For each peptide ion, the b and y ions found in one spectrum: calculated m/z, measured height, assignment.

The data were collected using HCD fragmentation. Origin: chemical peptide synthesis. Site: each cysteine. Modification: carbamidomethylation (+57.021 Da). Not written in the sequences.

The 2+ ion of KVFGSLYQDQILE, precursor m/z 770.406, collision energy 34
<peaks>
261.145|100 [y2]
1166.584|57 [b10]
148.060|46 [y1]
795.440|43 [b7]
632.377|42 [b6]
923.499|25 [b8]
1279.668|24 [b11]
1038.526|23 [b9]
519.766|18 [b9^2+]
375.239|14 [b3]
519.293|13 [b5]
228.171|12 [b2]
583.796|12 [b10^2+]
640.338|10 [b11^2+]
462.253|7 [b8^2+]
432.261|5 [b4]
1021.520|3 [y8]
398.224|3 [b7^2+]
374.229|2 [y3]
</peaks>

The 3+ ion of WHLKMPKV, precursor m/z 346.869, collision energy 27
<peaks>
343.234|100 [y3]
426.760|48 [y7^2+]
324.146|47 [b2]
437.230|27 [b3]
246.181|27 [y2]
118.086|18 [y1]
474.274|18 [y4]
565.325|9 [b4]
348.686|7 [b5^2+]
172.121|7 [y3^2+]
397.213|6 [b6^2+]
602.369|6 [y5]
461.260|4 [b7^2+]
237.641|4 [y4^2+]
715.453|4 [y6]
</peaks>

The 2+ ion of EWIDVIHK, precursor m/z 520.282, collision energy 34
<peaks>
611.351|100 [y5]
284.172|82 [y2]
724.435|70 [y6]
496.324|31 [y4]
397.256|29 [y3]
316.129|16 [b2]
147.113|14 [y1]
362.721|13 [y6^2+]
910.515|3 [y7]
455.761|2 [y7^2+]
306.179|1 [y5^2+]
893.452|1 [b7]
544.240|1 [b4]
643.309|1 [b5]
</peaks>

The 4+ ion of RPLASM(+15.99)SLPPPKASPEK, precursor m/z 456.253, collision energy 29
<peaks>
475.769|100 [y9^2+]
427.243|33 [y8^2+]
438.282|19 [b4]
756.425|14 [y7]
759.382|14 [b7]
853.478|13 [y8]
525.314|11 [b5]
950.531|11 [y9]
367.245|10 [b3]
378.716|8 [y7^2+]
575.827|8 [y11^2+]
254.161|6 [b2]
147.113|6 [y1]
317.515|5 [y9^3+]
380.195|5 [b7^2+]
672.350|5 [b6]
531.277|4 [y5]
532.311|4 [y10^2+]
373.208|3 [y3]
460.240|2 [y4]
462.243|2 [y13^3+]
431.245|2 [b12^3+]
336.679|2 [b6^2+]
649.345|2 [y12^2+]
659.372|1 [y6]
872.466|1 [b8]
436.737|1 [b8^2+]
433.232|1 [y12^3+]
692.861|1 [y13^2+]
559.299|1 [b16^3+]
582.316|1 [b11^2+]
263.161|1 [b5^2+]
330.190|1 [y6^2+]
1063.615|1 [y10]
</peaks>

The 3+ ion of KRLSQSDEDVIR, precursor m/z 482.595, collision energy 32
<peaks>
502.298|100 [y4]
631.341|87 [y5]
387.271|63 [y3]
746.368|57 [y6]
833.400|53 [y7]
288.203|41 [y2]
408.222|39 [b7^2+]
175.119|38 [y1]
530.257|18 [b9^2+]
243.163|10 [b4^2+]
659.341|8 [y11^2+]
472.743|8 [b8^2+]
350.709|8 [b6^2+]
700.410|6 [b6]
307.193|5 [b5^2+]
579.791|4 [b10^2+]
1059.506|3 [b9]
285.203|3 [b2]
398.287|3 [b3]
194.139|2 [y3^2+]
636.333|2 [b11^2+]
373.688|1 [y6^2+]
417.204|1 [y7^2+]
961.458|1 [y8]
316.174|1 [y5^2+]
251.653|1 [y4^2+]
1158.575|1 [b10]
</peaks>

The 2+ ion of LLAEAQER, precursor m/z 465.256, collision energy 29
<peaks>
703.337|100 [y6]
227.175|21 [b2]
632.300|19 [y5]
503.257|17 [y4]
816.421|14 [y7]
175.119|3 [y1]
432.220|3 [y3]
298.213|3 [b3]
408.714|2 [y7^2+]
304.162|1 [y2]
352.172|1 [y6^2+]
427.255|1 [b4]
</peaks>

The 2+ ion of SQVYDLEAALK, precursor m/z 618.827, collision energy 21
<peaks>
216.098|100 [b2]
1021.556|60 [y9]
922.488|60 [y8]
315.166|42 [b3]
759.425|16 [y7]
644.398|6 [y6]
531.314|5 [y5]
478.230|4 [b4]
402.271|4 [y4]
147.113|3 [y1]
511.282|3 [y9^2+]
260.197|3 [y2]
575.311|3 [y10^2+]
331.234|2 [y3]
593.257|2 [b5]
977.457|1 [b9]
706.341|1 [b6]
1090.542|1 [b10]
835.383|1 [b7]
906.420|1 [b8]
461.748|1 [y8^2+]
</peaks>